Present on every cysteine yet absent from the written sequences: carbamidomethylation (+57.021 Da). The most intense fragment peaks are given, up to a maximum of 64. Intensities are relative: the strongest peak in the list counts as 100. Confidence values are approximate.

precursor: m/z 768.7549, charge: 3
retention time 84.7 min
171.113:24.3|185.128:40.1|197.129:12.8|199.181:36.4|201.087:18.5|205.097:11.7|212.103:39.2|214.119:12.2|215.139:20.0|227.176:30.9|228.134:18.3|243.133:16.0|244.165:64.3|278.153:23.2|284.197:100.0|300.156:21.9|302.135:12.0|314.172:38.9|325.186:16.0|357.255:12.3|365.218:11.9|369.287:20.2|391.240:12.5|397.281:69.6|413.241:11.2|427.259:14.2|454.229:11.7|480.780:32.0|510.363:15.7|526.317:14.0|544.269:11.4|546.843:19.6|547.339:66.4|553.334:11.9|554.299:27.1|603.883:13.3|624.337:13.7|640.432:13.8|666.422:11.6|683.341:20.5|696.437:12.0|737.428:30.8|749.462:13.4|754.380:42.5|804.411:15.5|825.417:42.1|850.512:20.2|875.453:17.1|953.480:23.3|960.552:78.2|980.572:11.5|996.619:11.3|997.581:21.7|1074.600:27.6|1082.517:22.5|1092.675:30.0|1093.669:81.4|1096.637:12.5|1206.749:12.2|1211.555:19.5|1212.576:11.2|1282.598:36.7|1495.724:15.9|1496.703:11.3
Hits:
1. AIELFTEAIEINPNSALLFAK | fairly confident, 90%
Modifications: none | Monoisotopic mass: 2303.2413 Da | Matched intensity: 18% | Backbone bonds with an ion: 9 of 20 | Protein: STI1 domain-containing protein (PSYICH_LOCUS5181, A0A9P0CQ41) | Residues: 425-445 | Protein's organism: Psylliodes chrysocephalus | Observed mass: 2303.243 Da | Order not shown by the fragments: A1-I2, F5-E7, I9-I11, P13-N14, S15-L18, F19-K21
Marked peaks:
185.128,b2
314.172,b3
365.218,y3
427.259,b4
480.780,y9²⁺
749.462,y7
804.411,b7
875.453,b8
960.552,y9
1074.600,y10
Another precursor seems to contribute: GIILIGEIGGVAEEQAAEYLMK [z=3] - b2 171.113, y2 278.153, b3 284.197, y3 391.240, b4 397.281, b5 510.363, y4 554.299, y5 683.341, y6 754.380, y7 825.417, y8 953.480, y9 1082.517, b12 1093.669, y10 1211.555, y11 1282.598

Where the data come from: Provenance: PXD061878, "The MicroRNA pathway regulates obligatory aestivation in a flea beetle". Organism: Psylliodes chrysocephalus. The sample: material: whole body, adult females (pool of 4). For digestion, trypsin was used. How were the spectra acquired? On Q Exactive, using HCD.